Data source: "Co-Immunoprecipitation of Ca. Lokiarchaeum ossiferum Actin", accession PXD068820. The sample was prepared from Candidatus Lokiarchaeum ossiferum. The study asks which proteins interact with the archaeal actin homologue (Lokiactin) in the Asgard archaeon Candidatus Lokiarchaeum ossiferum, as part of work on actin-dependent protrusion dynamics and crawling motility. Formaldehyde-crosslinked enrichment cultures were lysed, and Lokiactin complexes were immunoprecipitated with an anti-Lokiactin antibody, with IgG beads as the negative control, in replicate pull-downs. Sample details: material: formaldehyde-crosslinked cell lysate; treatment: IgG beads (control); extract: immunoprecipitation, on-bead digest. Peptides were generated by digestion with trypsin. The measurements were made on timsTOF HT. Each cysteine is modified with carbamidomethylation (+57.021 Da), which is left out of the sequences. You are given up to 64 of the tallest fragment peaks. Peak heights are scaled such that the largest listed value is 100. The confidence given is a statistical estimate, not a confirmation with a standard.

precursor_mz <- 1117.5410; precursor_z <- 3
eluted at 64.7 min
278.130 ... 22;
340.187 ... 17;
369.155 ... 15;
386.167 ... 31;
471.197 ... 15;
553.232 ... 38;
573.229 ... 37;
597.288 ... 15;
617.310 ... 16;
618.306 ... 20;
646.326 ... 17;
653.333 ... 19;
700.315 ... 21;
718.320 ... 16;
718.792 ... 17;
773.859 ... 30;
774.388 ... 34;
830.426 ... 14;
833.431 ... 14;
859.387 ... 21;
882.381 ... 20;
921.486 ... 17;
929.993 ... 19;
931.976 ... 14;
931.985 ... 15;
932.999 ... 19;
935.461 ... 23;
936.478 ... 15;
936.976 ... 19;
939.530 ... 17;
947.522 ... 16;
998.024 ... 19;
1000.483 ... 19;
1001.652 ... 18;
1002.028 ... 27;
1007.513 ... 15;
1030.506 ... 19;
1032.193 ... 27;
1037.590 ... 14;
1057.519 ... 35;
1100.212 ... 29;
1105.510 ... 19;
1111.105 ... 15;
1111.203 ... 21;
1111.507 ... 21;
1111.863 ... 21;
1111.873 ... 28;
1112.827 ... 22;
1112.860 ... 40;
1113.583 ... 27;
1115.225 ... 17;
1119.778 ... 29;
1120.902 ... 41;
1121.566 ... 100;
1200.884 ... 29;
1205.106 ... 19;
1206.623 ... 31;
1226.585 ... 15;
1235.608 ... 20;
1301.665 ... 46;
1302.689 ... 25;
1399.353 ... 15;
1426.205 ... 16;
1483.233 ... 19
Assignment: no peptide assigned
Measured neutral mass: 3349.601 Da